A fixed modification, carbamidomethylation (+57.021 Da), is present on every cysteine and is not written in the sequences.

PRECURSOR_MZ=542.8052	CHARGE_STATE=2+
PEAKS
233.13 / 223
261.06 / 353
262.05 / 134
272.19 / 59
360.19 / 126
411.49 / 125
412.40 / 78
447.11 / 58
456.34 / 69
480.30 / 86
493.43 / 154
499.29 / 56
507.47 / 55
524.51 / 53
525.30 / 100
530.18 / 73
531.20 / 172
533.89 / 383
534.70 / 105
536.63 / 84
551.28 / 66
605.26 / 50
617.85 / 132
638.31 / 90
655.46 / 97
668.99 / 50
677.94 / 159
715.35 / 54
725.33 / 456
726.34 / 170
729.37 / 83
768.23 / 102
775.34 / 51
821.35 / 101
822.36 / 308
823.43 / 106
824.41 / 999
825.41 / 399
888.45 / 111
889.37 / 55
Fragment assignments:
480.30 → y4+
551.28 → y5+
638.31 → y6+
725.33 → y7+
824.41 → y8+
261.06 → b2+
360.19 → b3+
447.11 → b4+
605.26 → b6+
775.34 → b8+
233.13 → a2+
533.89 → p-H2O++
726.34 → y7+ iso1
825.41 → y8+ iso1
Candidate peptides:
* LFVSSAGIYK (confidence 99%)
PTMs: none; Calculated mass: 1083.5964 Da; Explained intensity: 57%; Cleavages seen: 6 of 9; Species: Ceratopteris richardii; Measured neutral mass: 1083.596 Da

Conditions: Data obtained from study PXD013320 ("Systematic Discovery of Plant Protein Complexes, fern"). The sample was sourced from Ceratopteris richardii. Protease used: trypsin. Measured on Orbitrap Fusion. Fragment m/z values are accurate only to about 0.5.